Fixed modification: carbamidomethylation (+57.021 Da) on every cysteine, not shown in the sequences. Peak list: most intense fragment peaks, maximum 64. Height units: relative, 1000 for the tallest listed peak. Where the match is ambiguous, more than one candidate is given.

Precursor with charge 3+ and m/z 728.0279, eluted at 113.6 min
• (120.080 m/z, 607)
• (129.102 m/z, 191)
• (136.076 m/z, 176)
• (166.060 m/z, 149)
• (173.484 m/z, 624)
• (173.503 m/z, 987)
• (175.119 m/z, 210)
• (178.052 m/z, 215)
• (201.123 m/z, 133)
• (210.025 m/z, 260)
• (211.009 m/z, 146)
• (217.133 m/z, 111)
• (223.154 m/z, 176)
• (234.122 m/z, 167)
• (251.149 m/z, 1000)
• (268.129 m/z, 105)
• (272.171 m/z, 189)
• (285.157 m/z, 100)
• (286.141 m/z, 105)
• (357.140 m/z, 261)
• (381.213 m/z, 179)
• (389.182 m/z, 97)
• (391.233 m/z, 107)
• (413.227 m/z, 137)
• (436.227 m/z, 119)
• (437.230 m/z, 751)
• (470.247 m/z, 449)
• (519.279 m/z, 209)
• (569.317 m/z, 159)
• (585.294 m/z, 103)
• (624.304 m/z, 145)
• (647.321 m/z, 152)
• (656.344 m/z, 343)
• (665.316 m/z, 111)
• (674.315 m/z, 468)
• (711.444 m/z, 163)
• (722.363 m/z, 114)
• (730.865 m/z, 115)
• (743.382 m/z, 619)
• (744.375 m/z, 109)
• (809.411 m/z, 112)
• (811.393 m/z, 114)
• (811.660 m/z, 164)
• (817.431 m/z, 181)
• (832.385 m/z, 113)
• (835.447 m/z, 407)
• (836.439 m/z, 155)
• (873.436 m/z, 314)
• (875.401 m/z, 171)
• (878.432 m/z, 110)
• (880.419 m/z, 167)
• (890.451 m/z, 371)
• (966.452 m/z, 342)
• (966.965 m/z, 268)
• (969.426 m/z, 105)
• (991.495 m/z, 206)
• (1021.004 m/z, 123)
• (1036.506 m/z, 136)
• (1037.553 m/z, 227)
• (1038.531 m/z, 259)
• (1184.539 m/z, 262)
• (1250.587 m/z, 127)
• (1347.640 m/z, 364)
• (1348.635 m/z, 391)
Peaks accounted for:
ion	m/z
b2	251.149
b3	437.230
y7	743.382
F immonium	120.080
y13^2	674.315
y4	470.247
b7	835.447
y13+i	1348.635
y8	890.451
y13	1347.640
y6	656.344
y18^2	966.452
y17^2	873.436
internal PSGD	357.140
y1	175.119
y9	991.495
b7-H2O	817.431
a2	223.154
y5	569.317
y3	413.227
internal SL	201.123
y12	1250.587
y14^2	730.865
b6	722.363
y13-H2O^2	665.316
internal PTS	286.141
internal PTS-H2O	268.129
y5^2	285.157
Peptide: LHWPTSLPSGDTFSSVGTHR
Match confidence: almost certain
Runners-up: none
Precursor error: +0.7 ppm; Explained intensity: 55%; Backbone bonds with an ion: 13 of 19; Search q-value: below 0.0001; Protein: Ceramide transfer protein (Cert1, Q9EQG9); Residues: 347-366; Precursor neutral mass: 2181.062 Da; Stretches of unproven order: L1-H2, P4-S6, S9-D11, T18-H19

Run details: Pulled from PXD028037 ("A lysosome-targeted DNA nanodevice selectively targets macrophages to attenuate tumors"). The sample material stems from Mus musculus. Enzyme: trypsin. Instrument = Orbitrap Fusion Lumos; fragmentation = HCD.